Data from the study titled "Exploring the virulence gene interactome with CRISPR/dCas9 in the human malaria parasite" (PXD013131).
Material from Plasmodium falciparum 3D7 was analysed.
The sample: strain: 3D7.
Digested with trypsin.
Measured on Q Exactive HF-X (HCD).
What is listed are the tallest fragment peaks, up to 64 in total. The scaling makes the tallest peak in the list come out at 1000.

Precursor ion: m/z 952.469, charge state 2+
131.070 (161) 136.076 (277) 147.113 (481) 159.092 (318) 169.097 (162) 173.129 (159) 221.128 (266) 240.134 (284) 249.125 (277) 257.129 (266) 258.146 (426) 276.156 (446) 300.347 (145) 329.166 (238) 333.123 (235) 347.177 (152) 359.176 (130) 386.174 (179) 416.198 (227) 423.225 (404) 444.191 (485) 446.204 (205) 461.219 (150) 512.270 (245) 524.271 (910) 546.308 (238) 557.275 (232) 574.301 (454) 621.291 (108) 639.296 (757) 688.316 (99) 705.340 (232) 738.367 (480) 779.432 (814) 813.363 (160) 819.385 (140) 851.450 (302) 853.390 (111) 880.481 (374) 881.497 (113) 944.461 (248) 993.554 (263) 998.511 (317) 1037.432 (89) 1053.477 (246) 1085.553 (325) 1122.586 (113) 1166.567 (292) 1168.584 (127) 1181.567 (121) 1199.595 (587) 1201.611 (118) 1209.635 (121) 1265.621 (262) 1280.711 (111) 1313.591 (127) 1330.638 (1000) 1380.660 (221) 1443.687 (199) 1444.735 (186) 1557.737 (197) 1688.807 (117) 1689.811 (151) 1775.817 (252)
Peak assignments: {"147.113": "y1 +K", "276.156": "y2 +E", "423.225": "y3 +F", "524.271": "y4 +T", "639.296": "y5 +D", "738.367": "y6 +V", "851.450": "y7 +L", "998.511": "y8 +F", "1085.553": "y9 +S", "1199.595": "y10 +N", "1330.638": "y11 +M", "1557.737": "y13 +NI", "1688.807": "y14 +M", "1775.817": "y15 +S", "347.177": "b3 +KSM", "461.219": "b4 +N", "574.301": "b5 +I", "705.340": "b6 +M", "819.385": "b7 +N", "1053.477": "b9 +SF", "1166.567": "b10 +L", "1265.621": "b11 +V", "1380.660": "b12 +D", "258.146": "y2-18", "621.291": "y5-18", "1181.567": "y10-18", "1313.591": "y11-17", "329.166": "b3-18", "444.191": "b4-17", "557.275": "b5-17", "688.316": "b6-17", "546.308": "a5", "221.128": "internal TF-28", "249.125": "internal TF", "333.123": "internal SMN", "359.176": "internal MNI", "446.204": "internal SMNI", "1689.811": "y14 isotope"}
Match: KSMNIMNSFLVDTFEK [0.99]
Modified residues: none | Elemental formula: C84H134N20O26S2 | Monoisotopic mass: 1902.9220 Da | Intensity explained: 68% | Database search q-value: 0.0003 | Stretches of unproven order: none